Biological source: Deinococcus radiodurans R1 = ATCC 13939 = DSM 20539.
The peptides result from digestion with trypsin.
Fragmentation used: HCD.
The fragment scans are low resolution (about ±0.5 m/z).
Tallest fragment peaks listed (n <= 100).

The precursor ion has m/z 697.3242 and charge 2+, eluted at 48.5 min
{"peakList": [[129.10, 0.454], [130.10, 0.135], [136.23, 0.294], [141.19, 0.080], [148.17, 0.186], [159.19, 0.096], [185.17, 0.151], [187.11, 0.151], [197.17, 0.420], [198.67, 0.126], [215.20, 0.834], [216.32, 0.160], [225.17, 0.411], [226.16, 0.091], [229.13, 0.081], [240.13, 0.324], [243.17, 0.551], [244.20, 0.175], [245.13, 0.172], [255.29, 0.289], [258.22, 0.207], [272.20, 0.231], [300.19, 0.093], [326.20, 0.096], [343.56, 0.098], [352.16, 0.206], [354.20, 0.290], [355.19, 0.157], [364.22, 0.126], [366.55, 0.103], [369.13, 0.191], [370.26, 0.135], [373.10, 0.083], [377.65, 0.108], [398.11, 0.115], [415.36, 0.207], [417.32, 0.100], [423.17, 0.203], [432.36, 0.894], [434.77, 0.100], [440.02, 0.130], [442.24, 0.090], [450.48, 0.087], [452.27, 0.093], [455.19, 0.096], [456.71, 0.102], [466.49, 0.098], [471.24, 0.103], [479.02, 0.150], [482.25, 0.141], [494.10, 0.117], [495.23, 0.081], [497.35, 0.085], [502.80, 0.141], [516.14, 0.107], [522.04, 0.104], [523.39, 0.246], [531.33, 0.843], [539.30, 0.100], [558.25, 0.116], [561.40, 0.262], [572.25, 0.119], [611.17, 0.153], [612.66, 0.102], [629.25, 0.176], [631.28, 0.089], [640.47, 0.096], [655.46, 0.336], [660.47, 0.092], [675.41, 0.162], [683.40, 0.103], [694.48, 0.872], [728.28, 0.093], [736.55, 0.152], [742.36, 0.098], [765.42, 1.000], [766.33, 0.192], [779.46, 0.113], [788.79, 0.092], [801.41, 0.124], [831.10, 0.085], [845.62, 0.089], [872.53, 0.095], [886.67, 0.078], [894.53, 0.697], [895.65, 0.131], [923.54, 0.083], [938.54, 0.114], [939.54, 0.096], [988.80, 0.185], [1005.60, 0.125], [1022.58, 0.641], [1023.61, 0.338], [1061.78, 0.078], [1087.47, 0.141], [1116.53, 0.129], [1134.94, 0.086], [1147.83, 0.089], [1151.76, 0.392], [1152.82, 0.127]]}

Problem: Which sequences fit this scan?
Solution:
- ELEQEAYVC(cam)PR - 0.99

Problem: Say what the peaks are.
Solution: 272.20 [y2] | 432.36 [y3] | 531.33 [y4] | 694.48 [y5] | 765.42 [y6] | 894.53 [y7] | 1022.58 [y8] | 1151.76 [y9] | 243.17 [b2] | 629.25 [b5] | 225.17 [b2-H2O] | 354.20 [b3-H2O] | 482.25 [b4-H2O] | 683.40 [b6-NH3] | 215.20 [a2] | 136.23 [imm. Y] | 766.33 [y6 13C] | 895.65 [y7 13C] | 1023.61 [y8 13C] | 1152.82 [y9 13C]

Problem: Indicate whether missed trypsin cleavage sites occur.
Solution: There are none.

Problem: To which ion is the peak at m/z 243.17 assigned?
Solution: m/z 243.17 represents b2, namely the first 2 residues (EL), charge 1+.